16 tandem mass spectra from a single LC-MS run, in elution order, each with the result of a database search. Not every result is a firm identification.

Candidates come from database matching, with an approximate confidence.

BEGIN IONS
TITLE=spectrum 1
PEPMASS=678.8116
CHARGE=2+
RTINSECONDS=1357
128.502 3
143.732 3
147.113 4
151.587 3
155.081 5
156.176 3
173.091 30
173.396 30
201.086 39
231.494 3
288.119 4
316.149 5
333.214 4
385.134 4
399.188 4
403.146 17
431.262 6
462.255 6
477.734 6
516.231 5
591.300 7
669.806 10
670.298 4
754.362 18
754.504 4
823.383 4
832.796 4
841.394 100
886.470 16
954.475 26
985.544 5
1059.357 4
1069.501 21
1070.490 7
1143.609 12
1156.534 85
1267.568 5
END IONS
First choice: AESDISYEESVK 99%
Ion assignments:
* 147.113 = y1+
* 173.091 = a2+
* 201.086 = b2+
* 288.119 = b3+
* 316.149 = int(SDI)
* 333.214 = y3+
* 385.134 = b4-H2O+
* 403.146 = b4+
* 462.255 = y4+
* 516.231 = b5+
* 591.300 = y5+
* 669.806 = p-H2O++
* 670.298 = p-NH3++
* 754.362 = y6+
* 823.383 = y7-H2O+
* 841.394 = y7+
* 954.475 = y8+
* 1069.501 = y9+
* 1156.534 = y10+
* 1267.568 = y11-H2O+
Probable co-eluting peptide: ITGTVGNNAVLNGK (2+, m/z 679.38): y4+ 431.262, y9+ 886.470, y10+ 985.544, y12+ 1143.609

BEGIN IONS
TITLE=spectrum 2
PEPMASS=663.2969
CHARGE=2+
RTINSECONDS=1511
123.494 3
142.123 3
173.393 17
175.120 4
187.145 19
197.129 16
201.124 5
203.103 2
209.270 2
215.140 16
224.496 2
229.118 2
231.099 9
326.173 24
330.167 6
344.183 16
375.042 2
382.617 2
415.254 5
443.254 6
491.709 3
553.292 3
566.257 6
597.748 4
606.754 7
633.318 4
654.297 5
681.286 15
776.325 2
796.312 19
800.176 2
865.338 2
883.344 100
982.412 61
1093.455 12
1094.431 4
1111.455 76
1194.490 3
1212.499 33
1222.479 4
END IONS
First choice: ITEVSDDEFDR 99%
Ion assignments:
* 175.120 = y1+
* 187.145 = a2+
* 197.129 = b2-H2O+
* 201.124 = int(EV-CO)
* 203.103 = int(TE-CO)
* 215.140 = b2+
* 229.118 = int(EV)
* 231.099 = int(TE)
* 326.173 = b3-H2O+
* 330.167 = int(TEV)
* 344.183 = b3+
* 415.254 = a4+
* 443.254 = b4+
* 491.709 = y8++
* 566.257 = y4+
* 597.748 = y10-H2O++
* 606.754 = y10++
* 654.297 = p-H2O++
* 681.286 = y5+
* 796.312 = y6+
* 865.338 = y7-H2O+
* 883.344 = y7+
* 982.412 = y8+
* 1093.455 = y9-H2O+
* 1094.431 = y9-NH3+
* 1111.455 = y9+
* 1194.490 = y10-H2O+
* 1212.499 = y10+

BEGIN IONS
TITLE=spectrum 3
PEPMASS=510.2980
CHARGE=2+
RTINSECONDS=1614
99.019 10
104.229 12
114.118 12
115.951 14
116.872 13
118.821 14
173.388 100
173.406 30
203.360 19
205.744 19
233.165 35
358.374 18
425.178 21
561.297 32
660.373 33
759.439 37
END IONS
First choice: IFVVGSGGVGK 90%
Ion assignments:
* 233.165 = a2+
* 561.297 = y7+
* 660.373 = b7+
* 759.439 = y9+

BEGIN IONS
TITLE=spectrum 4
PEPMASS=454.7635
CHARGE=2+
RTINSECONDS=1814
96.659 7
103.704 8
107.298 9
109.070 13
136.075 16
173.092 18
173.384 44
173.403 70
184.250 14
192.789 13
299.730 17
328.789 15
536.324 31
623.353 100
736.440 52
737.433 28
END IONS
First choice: ATISFLTR 90%
Ion assignments:
* 173.092 = b2+
* 536.324 = y4+
* 623.353 = y5+
* 736.440 = y6+

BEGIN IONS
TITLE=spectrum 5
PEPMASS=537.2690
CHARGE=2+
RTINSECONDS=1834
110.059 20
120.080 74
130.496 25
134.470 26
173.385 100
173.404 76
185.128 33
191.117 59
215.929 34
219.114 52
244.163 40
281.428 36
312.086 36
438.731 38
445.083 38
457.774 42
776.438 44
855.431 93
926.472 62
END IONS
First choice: FADFVYSPK 90%
Ion assignments:
* 120.080 = immonium F
* 191.117 = a2+
* 219.114 = b2+
* 244.163 = y2+
* 855.431 = y7+
* 926.472 = y8+

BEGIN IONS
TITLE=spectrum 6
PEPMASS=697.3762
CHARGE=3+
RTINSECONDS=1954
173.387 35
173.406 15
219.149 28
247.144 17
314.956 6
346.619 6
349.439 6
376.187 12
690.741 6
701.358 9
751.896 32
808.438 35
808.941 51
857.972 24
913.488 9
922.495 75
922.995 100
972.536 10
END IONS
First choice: FVEVLTLEDRGELGASQVK 90%
Ion assignments:
* 219.149 = a2+
* 247.144 = b2+
* 376.187 = b3+
* 751.896 = y14++
* 808.438 = y15++
* 808.941 = y15++ iso1
* 857.972 = y16++
* 922.495 = y17++
* 922.995 = y17++ iso1

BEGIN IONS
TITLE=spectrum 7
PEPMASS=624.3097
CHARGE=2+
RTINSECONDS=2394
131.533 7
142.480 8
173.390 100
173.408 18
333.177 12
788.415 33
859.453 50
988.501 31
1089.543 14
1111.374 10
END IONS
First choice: ASTEANIEVADK 90%
Ion assignments:
* 333.177 = y3+
* 788.415 = y7+
* 859.453 = y8+
* 988.501 = y9+
* 1089.543 = y10+

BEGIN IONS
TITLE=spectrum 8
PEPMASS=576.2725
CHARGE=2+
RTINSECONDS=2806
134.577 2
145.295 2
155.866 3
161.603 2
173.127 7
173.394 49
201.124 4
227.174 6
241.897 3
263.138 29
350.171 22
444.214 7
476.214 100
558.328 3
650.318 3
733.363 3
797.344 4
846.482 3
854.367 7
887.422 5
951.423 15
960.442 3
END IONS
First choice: SLPGM[+15.9949]MMAAAR 75%; alternatively SLPGMM[+15.9949]MAAAR 10%; alternatively SLPGMMM[+15.9949]AAAR 5%
Too few site-determining ions to place the modification firmly.
Ion assignments, taking the likeliest candidate:
* 173.127 = a2+
* 201.124 = b2+
* 444.214 = y9-CH4SO++
* 476.214 = y9++
* 650.318 = y6+
* 797.344 = y7+
* 854.367 = y8+
* 887.422 = y9-CH4SO+
* 951.423 = y9+

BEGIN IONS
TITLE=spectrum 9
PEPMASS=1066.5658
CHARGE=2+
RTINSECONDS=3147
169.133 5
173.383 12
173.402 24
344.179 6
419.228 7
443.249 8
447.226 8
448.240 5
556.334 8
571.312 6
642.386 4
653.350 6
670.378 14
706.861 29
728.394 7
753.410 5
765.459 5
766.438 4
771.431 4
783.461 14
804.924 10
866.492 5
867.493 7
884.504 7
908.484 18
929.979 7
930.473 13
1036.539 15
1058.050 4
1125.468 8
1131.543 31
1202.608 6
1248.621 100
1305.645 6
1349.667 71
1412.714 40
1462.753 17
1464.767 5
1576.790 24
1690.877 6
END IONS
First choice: LVTELNITPDQPSYLSSVR 90%
Ion assignments:
* 344.179 = int(TEL)
* 443.249 = b4+
* 556.334 = b5+
* 642.386 = a6+
* 653.350 = b6-NH3+
* 670.378 = b6+
* 766.438 = b7-NH3+
* 783.461 = b7+
* 866.492 = b8-H2O+
* 884.504 = b8+
* 908.484 = y8+
* 1036.539 = y9+
* 1058.050 = p-NH3++
* 1248.621 = y11+
* 1349.667 = y12+
* 1462.753 = y13+
* 1576.790 = y14+

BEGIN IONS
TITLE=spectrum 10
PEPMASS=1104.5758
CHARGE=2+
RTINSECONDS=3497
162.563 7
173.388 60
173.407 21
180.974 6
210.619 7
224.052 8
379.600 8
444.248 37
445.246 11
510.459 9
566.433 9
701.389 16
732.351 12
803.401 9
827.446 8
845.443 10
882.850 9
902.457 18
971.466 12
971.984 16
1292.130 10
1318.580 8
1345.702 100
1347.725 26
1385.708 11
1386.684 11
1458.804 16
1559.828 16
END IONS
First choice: ASLETFTLPYAAEITGVPEAK 90%
Ion assignments:
* 444.248 = y4+
* 445.246 = int(LPYA)
* 701.389 = y7+
* 732.351 = b7-H2O+
* 845.443 = b8-H2O+
* 1345.702 = y13+
* 1458.804 = y14+
* 1559.828 = y15+

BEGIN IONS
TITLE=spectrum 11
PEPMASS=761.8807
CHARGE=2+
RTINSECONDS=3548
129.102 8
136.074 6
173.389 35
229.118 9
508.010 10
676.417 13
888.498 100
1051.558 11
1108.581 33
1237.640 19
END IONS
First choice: ADVEGYPDVAALFR 90%
Ion assignments:
* 136.074 = immonium Y
* 229.118 = int(VE)
* 676.417 = y6+
* 888.498 = y8+
* 1051.558 = y9+
* 1108.581 = y10+
* 1237.640 = y11+

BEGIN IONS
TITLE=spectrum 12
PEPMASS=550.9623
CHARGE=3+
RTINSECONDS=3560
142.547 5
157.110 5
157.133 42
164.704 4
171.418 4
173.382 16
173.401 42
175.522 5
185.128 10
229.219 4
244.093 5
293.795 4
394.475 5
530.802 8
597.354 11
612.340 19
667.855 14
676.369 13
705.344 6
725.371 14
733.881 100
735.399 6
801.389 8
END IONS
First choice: AIDQYNLVHHVVSR 90%
Ion assignments:
* 157.110 = y1-H2O+
* 157.133 = a2+
* 185.128 = b2+
* 244.093 = int(DQ)
* 530.802 = y9++
* 597.354 = y5+
* 612.340 = y10++
* 667.855 = y11-NH3++
* 676.369 = y11++
* 725.371 = y12-NH3++
* 733.881 = y12++
* 801.389 = b7-NH3+

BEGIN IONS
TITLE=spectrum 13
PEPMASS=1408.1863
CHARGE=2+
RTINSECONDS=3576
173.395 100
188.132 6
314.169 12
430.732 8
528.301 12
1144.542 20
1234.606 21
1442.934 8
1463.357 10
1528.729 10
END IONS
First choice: LEAITPEGIDTFFFSNSGAEATEAAVK 60%
Ion assignments:
* 314.169 = b3+
* 528.301 = b5+
* 1144.542 = y22++
* 1234.606 = y13+
* 1528.729 = y15+

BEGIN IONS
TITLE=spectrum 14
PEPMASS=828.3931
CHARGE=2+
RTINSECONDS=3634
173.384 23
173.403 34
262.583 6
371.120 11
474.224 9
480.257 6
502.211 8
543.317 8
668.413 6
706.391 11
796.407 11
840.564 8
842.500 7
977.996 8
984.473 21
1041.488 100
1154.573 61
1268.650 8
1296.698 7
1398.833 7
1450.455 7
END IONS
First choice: EGDSLLGGMMFTLER 90%
Ion assignments:
* 371.120 = b4-H2O+
* 474.224 = a5+
* 502.211 = b5+
* 796.407 = y6+
* 984.473 = y8+
* 1041.488 = y9+
* 1154.573 = y10+

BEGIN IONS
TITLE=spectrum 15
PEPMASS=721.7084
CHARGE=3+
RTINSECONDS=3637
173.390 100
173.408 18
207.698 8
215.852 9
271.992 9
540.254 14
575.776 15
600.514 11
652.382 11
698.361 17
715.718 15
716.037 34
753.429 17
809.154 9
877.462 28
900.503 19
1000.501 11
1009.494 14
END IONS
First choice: APEIHSDSLEALFTHTPGIK 90%
Ion assignments:
* 540.254 = b10++
* 575.776 = b11++
* 652.382 = y6+
* 716.037 = p-NH3+++
* 753.429 = y7+
* 900.503 = y8+

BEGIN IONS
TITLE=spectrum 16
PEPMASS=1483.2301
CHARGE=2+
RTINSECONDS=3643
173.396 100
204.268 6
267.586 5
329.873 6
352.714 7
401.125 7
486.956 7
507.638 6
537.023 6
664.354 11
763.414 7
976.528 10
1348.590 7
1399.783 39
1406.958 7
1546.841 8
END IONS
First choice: ALEGVVM[+15.9949]ELDDC[+57.0215]AFPNLVNVVTTSDLK 60%
Ion assignments:
* 664.354 = y6+
* 763.414 = y7+
* 976.528 = y9+
* 1348.590 = b12+
* 1399.783 = y13+
* 1546.841 = y14+

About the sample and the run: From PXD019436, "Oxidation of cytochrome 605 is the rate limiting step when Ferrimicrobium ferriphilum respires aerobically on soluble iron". The sample material stems from Ferrimicrobium acidiphilum DSM 19497. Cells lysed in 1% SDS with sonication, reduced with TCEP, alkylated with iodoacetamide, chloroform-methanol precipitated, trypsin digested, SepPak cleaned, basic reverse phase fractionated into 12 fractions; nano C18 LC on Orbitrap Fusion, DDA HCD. Experimental condition: run type: fraction series; strain: DSM 19497; material: cells; fraction: basic reverse phase fraction 12. The peptides result from digestion with trypsin. Instrument: Orbitrap Fusion, HCD.